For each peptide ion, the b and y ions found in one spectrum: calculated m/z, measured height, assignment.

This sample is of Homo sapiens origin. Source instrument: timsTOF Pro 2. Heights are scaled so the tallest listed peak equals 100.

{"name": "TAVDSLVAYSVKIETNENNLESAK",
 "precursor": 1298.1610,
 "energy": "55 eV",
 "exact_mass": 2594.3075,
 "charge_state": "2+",
 "mzs": [305.182, 757.409, 920.472, 1248.570, 1476.794, 1577.842],
 "intensities": [60, 73, 100, 25, 54, 21],
 "label": ["y3", "b8", "b9", "y11", "b14", "b15"]}

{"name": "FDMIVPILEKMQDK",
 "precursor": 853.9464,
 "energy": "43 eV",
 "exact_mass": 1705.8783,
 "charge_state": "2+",
 "mzs": [263.103, 394.143, 507.227, 606.296, 649.334, 778.376, 891.460, 1101.597, 1200.666],
 "intensities": [58, 90, 40, 37, 43, 24, 100, 60, 25],
 "label": ["b2", "b3", "b4", "b5", "y5", "y6", "y7", "y9", "y10"]}

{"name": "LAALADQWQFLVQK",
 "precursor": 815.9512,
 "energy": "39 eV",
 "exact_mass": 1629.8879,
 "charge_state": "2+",
 "mzs": [185.128, 256.166, 275.171, 369.250, 374.240, 440.287, 487.324, 555.314, 634.392, 683.372, 762.451, 869.452, 948.530, 997.510, 1076.589, 1144.579, 1191.616, 1257.663, 1262.653, 1375.737, 1446.774],
 "intensities": [27, 32, 37, 32, 54, 20, 58, 57, 100, 39, 54, 8, 41, 18, 21, 31, 47, 7, 71, 16, 16],
 "label": ["b2", "b3", "y2", "b4", "y3", "b5", "y4", "b6", "y5", "b7", "y6", "b8", "y7", "b9", "y8", "b10", "y9", "b11", "y10", "y11", "y12"]}

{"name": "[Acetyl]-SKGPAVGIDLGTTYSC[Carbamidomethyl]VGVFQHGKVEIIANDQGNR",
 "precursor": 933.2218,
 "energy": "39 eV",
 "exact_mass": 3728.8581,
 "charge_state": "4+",
 "mzs": [258.145, 315.166, 376.719, 412.219, 444.220, 474.242, 483.256, 490.774, 500.762, 519.285, 569.809, 582.325, 620.333, 639.346, 703.312, 745.380, 752.430, 774.349, 775.905, 867.457, 887.433, 913.469, 963.003, 980.541, 991.514, 1000.517, 1037.563, 1041.048, 1121.063, 1129.560, 1164.579, 1239.658, 1246.111, 1296.635, 1402.721, 1413.745, 1422.224, 1489.753],
 "intensities": [67, 32, 36, 31, 49, 29, 49, 45, 34, 42, 28, 65, 65, 32, 36, 100, 13, 62, 48, 11, 23, 12, 25, 44, 88, 20, 21, 28, 20, 46, 36, 10, 25, 39, 11, 11, 10, 10],
 "label": ["b2", "b3", "b8(2+)", "b4", "y8(2+)", "y4", "b5", "b10(2+)", "y9(2+)", "b11(2+)", "b12(2+)", "b6", "b13(2+)", "b7", "y6", "b15(2+)", "b8", "y7", "y14(2+)", "b9", "y8", "y16(2+)", "y17(2+)", "b10", "y18(2+)", "y9", "b11", "y19(2+)", "y20(2+)", "y10", "y21(2+)", "b13", "y22(2+)", "y23(2+)", "b14", "y13", "b27(2+)", "b15"]}

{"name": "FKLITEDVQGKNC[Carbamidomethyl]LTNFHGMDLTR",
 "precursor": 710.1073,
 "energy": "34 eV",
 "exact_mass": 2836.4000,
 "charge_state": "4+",
 "mzs": [276.167, 276.171, 389.251, 389.255, 415.203, 488.737, 502.339, 504.278, 545.759, 566.306, 596.282, 603.386, 635.318, 652.824, 692.340, 732.840, 829.398, 847.456, 882.419, 946.449, 946.524, 976.467, 995.983, 1053.496, 1090.510, 1118.018, 1168.542, 1191.557],
 "intensities": [16, 27, 60, 100, 26, 17, 29, 24, 17, 47, 45, 35, 8, 54, 36, 51, 47, 36, 36, 48, 12, 37, 21, 28, 19, 48, 22, 8],
 "label": ["y2", "b2", "y3", "b3", "y7(2+)", "y8(2+)", "b4", "y4", "y9(2+)", "b10(2+)", "y10(2+)", "b5", "y5", "y11(2+)", "y6", "y12(2+)", "y7", "b7", "y15(2+)", "y16(2+)", "b8", "y8", "y17(2+)", "y18(2+)", "y9", "y19(2+)", "y20(2+)", "y10"]}

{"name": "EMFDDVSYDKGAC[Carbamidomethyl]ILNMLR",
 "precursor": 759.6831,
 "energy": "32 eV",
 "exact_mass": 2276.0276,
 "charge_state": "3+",
 "mzs": [261.090, 419.243, 460.246, 533.286, 588.323, 645.836, 646.370, 727.368, 759.455, 770.884, 820.418, 877.932, 919.485, 935.445, 1008.979, 1047.544],
 "intensities": [39, 76, 100, 15, 82, 17, 67, 56, 62, 68, 88, 85, 41, 86, 38, 61],
 "label": ["b2", "y3", "y7(2+)", "y4", "y10(2+)", "y11(2+)", "y5", "y12(2+)", "y6", "y13(2+)", "y14(2+)", "y15(2+)", "y7", "y16(2+)", "y17(2+)", "y9"]}

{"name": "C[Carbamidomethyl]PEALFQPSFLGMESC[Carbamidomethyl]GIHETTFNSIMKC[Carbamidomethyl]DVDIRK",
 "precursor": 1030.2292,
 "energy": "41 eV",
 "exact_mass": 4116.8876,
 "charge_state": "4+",
 "mzs": [387.133, 416.298, 458.170, 571.254, 718.323, 745.420, 846.381, 1030.466, 1033.546, 1132.562, 1164.586, 1177.535, 1414.645],
 "intensities": [29, 46, 36, 29, 70, 35, 24, 100, 29, 12, 24, 11, 27],
 "label": ["b3", "y3", "b4", "b5", "b6", "y6", "b7", "b9", "y8", "y19(2+)", "y9", "b10", "y24(2+)"]}

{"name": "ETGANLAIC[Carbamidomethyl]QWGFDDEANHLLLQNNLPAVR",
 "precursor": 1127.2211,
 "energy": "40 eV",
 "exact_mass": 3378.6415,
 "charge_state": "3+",
 "mzs": [442.277, 473.199, 512.799, 586.283, 657.320, 751.434, 770.404, 783.447, 930.435, 966.500, 1024.590, 1040.035, 1058.494, 1068.545, 1137.674, 1161.585, 1235.079, 1244.573, 1299.108, 1305.630, 1362.172, 1387.817, 1397.690, 1454.232, 1469.693, 1511.254, 1546.772, 1575.283, 1603.272],
 "intensities": [56, 43, 52, 50, 76, 76, 55, 50, 25, 51, 52, 24, 57, 29, 33, 51, 48, 14, 30, 100, 82, 48, 70, 45, 26, 46, 12, 36, 14],
 "label": ["y4", "b5", "y9(2+)", "b6", "b7", "y13(2+)", "b8", "y7", "b9", "y17(2+)", "y9", "y18(2+)", "b10", "y19(2+)", "y10", "y20(2+)", "b22(2+)", "b11", "b23(2+)", "y22(2+)", "y23(2+)", "y12", "y24(2+)", "y25(2+)", "b26(2+)", "y26(2+)", "y27(2+)", "y28(2+)", "b29(2+)"]}

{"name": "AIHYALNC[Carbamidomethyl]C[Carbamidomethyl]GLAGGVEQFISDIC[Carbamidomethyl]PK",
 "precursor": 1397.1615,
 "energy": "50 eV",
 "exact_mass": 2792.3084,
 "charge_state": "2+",
 "mzs": [517.280, 556.288, 669.372, 719.339, 783.415, 1273.582, 1344.619, 1449.704],
 "intensities": [69, 70, 36, 100, 56, 16, 20, 36],
 "label": ["y4", "b5", "b6", "y6", "b7", "b11", "b12", "y13"]}

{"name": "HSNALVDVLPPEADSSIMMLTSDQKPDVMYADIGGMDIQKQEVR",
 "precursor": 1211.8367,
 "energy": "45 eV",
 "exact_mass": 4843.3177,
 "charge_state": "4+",
 "mzs": [339.141, 523.262, 659.383, 836.426, 938.959, 1143.616, 1212.575],
 "intensities": [14, 27, 14, 14, 15, 34, 100],
 "label": ["b3", "b5", "y5", "b8", "b18(2+)", "b11", "b23(2+)"]}

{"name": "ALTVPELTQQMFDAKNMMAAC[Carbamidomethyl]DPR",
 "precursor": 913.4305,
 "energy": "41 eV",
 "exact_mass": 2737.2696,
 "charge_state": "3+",
 "mzs": [272.172, 286.176, 385.245, 387.199, 476.196, 547.229, 618.266, 632.783, 689.304, 690.297, 763.831, 820.344, 825.472, 829.351, 893.381, 951.385, 953.530, 1007.934, 1064.476, 1065.427, 1177.523, 1227.058, 1264.560, 1379.586, 1526.655, 1657.695],
 "intensities": [100, 38, 21, 6, 23, 13, 27, 15, 31, 21, 25, 31, 16, 14, 23, 12, 19, 18, 11, 29, 50, 5, 14, 22, 12, 5],
 "label": ["y2", "b3", "b4", "y3", "y8(2+)", "y4", "y5", "y11(2+)", "y6", "y12(2+)", "y13(2+)", "y7", "b8", "y14(2+)", "y15(2+)", "y8", "b9", "y17(2+)", "y18(2+)", "y9", "y20(2+)", "y21(2+)", "y11", "y12", "y13", "y14"]}

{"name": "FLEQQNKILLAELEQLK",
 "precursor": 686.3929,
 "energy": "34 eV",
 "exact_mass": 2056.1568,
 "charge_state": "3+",
 "mzs": [261.160, 390.202, 501.274, 517.298, 518.261, 614.358, 630.382, 646.320, 649.877, 759.425, 760.362, 830.462, 834.488, 899.009, 943.546, 1001.541, 1056.630, 1114.625],
 "intensities": [64, 53, 17, 86, 47, 25, 62, 53, 57, 53, 15, 100, 31, 12, 27, 77, 57, 56],
 "label": ["b2", "b3", "b8(2+)", "y4", "b4", "b10(2+)", "y5", "b5", "b11(2+)", "y6", "b6", "y7", "y14(2+)", "y15(2+)", "y8", "b8", "y9", "b9"]}

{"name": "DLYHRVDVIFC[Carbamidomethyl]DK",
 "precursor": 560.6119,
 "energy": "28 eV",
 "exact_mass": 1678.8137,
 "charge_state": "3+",
 "mzs": [229.118, 262.140, 343.174, 422.170, 450.222, 499.756, 556.298, 569.239, 576.298, 629.833, 644.827, 682.323, 685.342, 726.359, 781.391, 899.437, 995.487, 998.505, 1111.589],
 "intensities": [100, 68, 47, 25, 73, 60, 24, 91, 45, 22, 51, 62, 14, 76, 11, 40, 57, 15, 32],
 "label": ["b2", "y2", "b5(2+)", "y3", "b7(2+)", "b8(2+)", "b9(2+)", "y4", "y9(2+)", "b10(2+)", "y10(2+)", "y5", "b5", "y11(2+)", "y6", "b7", "y8", "b8", "b9"]}

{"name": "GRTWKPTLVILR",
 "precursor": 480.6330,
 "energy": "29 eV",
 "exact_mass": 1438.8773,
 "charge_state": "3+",
 "mzs": [214.130, 401.287, 500.355, 501.257, 563.361, 613.440, 629.352, 714.487, 811.540],
 "intensities": [100, 90, 32, 82, 88, 79, 32, 53, 81],
 "label": ["b2", "y3", "y4", "b4", "y9(2+)", "y5", "b5", "y6", "y7"]}